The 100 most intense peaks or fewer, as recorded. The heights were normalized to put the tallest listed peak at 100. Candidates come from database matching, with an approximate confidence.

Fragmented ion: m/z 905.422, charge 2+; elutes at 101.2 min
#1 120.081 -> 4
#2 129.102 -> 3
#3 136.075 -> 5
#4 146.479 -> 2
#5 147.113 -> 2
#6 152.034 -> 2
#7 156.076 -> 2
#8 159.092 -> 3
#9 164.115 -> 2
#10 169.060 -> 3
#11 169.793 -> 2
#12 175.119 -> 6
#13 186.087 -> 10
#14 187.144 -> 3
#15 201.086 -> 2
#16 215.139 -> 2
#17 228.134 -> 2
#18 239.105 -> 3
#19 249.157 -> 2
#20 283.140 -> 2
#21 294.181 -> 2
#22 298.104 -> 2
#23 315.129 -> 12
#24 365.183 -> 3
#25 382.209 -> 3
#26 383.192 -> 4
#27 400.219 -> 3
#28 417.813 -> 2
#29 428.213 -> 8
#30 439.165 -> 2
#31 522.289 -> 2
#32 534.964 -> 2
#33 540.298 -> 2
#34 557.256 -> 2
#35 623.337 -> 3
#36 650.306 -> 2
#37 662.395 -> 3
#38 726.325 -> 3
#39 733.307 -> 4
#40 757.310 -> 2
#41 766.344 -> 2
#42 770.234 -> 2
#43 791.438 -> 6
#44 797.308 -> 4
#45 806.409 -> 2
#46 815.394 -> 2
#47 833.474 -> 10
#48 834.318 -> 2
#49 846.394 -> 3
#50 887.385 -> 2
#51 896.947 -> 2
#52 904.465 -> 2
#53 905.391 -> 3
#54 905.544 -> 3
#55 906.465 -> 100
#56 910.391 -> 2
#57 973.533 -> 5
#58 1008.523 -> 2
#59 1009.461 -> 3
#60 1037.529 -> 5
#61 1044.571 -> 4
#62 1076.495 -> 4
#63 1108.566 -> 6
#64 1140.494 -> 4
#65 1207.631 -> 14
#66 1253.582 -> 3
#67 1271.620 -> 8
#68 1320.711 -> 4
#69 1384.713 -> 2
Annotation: 175.12 is y1 | 201.09 is b2 | 557.26 is b5 | 733.31 is y7-CH4SO | 797.31 is y7 | 846.39 is y8-CH4SO | 910.39 is y8 | 1009.46 is y9 | 1076.50 is y10-CH4SO | 1140.49 is y10 | 1253.58 is y11
Top candidate: AEENLLMVLGTDM[Oxidation]SDR
Conf.: 85%
PTMs: oxidation on M13
Formula: C73H124N20O29S2
Calculated monoisotopic mass: 1808.8285 Da
Share of listed intensity explained: 11%
Protein's organism: Homo sapiens
Residues the ladder does not order: A1-E2, E3-L5, G10-D15

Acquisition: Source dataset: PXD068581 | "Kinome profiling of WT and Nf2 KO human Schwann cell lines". Sampled organism(s): Homo sapiens. The sample: strain: hTERT ipn02.3 2lambda Schwann cell line; material: cultured Schwann cells; genotype: NF2 knockout; clone: NF2 knockout clone 3; medium: DMEM with 10% fetal bovine serum; extract: multiplexed kinase inhibitor bead (MIB) enrichment. The proteins underwent trypsin digestion. Spectra were acquired by HCD fragmentation; the instrument was Q Exactive HF.